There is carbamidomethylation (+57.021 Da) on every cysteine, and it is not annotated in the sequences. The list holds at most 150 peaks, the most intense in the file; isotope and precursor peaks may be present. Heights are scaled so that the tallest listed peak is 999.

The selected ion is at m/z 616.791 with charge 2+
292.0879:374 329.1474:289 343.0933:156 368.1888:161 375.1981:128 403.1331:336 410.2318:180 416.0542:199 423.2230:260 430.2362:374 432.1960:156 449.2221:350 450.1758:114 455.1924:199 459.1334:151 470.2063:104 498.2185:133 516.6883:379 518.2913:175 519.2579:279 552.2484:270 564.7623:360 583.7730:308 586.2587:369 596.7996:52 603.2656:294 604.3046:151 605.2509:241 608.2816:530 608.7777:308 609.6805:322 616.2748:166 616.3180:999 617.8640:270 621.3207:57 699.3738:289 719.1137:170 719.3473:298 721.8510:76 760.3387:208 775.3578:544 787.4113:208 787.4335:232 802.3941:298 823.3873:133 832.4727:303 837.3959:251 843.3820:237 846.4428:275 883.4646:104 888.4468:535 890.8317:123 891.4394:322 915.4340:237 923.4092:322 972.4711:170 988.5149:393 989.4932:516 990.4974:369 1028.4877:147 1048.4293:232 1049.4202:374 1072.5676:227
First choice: NETLGIDDNNK [high, 99%]
Modified residues: none; Formula: C49H81N15O22; Calculated mass: 1231.5681 Da; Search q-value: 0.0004; Protein match: Por secretion system C-terminal sorting domain-containing protein (SAMN05444388_104289, A0A1M5MS65); Precursor neutral mass: 1231.567 Da; Order taken from the database: N1-E2, G5-I6, N9-K11
Annotation:
| m/z | ion |
|---|---|
| 775.3578 | y(7)+ |
| 888.4468 | y(8)+ |
| 608.2816 | precursor-NH3++ |
| 989.4932 | y(9)+ |
| 990.4974 | y(9)+ isotope |
| 608.7777 | precursor-NH3++ isotope |
| 605.2509 | y(5)+ |
| 972.4711 | y(9)-NH3+ |
| 498.2185 | b(5)-NH3+ |
| 375.1981 | y(3)+ |

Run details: Species of origin: Flavobacterium johnsoniae. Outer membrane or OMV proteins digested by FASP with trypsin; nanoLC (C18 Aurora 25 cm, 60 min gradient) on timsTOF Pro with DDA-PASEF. Recorded for this sample: medium: CYE medium. Proteins were proteolysed with trypsin. Run on timsTOF Pro.